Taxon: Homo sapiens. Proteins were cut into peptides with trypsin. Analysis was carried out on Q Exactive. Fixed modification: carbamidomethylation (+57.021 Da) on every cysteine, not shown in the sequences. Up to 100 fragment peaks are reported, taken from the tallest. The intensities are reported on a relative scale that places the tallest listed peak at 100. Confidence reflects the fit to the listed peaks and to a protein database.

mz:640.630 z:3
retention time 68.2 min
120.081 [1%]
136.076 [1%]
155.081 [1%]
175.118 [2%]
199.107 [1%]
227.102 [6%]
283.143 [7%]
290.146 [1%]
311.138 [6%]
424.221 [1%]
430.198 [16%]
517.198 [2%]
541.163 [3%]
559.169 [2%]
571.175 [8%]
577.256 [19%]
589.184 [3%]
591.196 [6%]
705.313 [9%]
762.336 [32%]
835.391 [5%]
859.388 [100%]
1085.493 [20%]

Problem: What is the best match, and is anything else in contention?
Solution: FYLQGPEPEPGQGTEDR
Posterior probability: 0.99

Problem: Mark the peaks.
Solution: 120.081 = Imm-F, 136.076 = Imm-Y, 155.081 = internal GP, 175.118 = y1, 199.107 = internal PE-CO, 227.102 = internal PE, 283.143 = a2, 290.146 = y2, 311.138 = b2, 424.221 = b3, 430.198 = y8²⁺, 577.256 = y5, 705.313 = y6, 762.336 = y7, 835.391 = b7, 859.388 = y8, 1085.493 = y10

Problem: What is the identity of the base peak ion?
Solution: That peak, m/z 859.388, is y8: the last 8 residues (PGQGTEDR), charge 1+.

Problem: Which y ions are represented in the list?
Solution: y1, y2, y5, y6, y7, y8 and y10.

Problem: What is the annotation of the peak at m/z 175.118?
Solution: m/z 175.118: y1, the last residue (R), charge 1+.